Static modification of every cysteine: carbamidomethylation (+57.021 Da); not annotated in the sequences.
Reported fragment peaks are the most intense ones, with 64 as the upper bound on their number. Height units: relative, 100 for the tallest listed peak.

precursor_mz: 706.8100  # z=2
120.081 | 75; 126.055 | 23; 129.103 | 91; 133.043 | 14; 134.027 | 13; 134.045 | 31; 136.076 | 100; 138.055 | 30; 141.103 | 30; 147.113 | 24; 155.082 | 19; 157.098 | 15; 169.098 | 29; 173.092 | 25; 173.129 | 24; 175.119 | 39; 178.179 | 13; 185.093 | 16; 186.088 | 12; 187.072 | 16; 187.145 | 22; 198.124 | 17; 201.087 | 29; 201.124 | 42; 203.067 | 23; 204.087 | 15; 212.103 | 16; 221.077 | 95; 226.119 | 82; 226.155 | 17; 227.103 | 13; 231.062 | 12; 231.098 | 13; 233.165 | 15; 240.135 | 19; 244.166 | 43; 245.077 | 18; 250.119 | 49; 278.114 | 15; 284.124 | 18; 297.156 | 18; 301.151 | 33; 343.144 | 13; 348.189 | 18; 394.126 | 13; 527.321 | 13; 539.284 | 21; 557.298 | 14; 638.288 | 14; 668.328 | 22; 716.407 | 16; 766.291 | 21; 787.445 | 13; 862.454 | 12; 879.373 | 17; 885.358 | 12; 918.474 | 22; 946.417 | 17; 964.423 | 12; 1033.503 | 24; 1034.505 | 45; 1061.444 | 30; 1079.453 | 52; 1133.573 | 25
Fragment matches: 134.045 (y1), 221.077 (y2), 201.087 (b2), 557.298 (b5), 964.423 (b8), 1079.453 (b9), 203.067 (y2-H2O), 539.284 (b5-H2O), 668.328 (b6-H2O), 946.417 (b8-H2O), 1061.444 (b9-H2O), 173.092 (a2), 394.126 (YDD internal), 136.076 (immonium Y)
Candidate sequences:
1) EALKDEYDDLSD - 0.99
Precursor mass error: +4.5 ppm; Share of listed intensity explained: 28%; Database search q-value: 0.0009; Measured neutral mass: 1411.605 Da; Cleavage: one end was not made by the enzyme

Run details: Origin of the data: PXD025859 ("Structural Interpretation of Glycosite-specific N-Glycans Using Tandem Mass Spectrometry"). Sample details: organism: Mus musculus; material: brain; treatment: sialidase. Proteolysis was carried out with trypsin. Fragmentation by HCD; spectra measured on Orbitrap Fusion Lumos.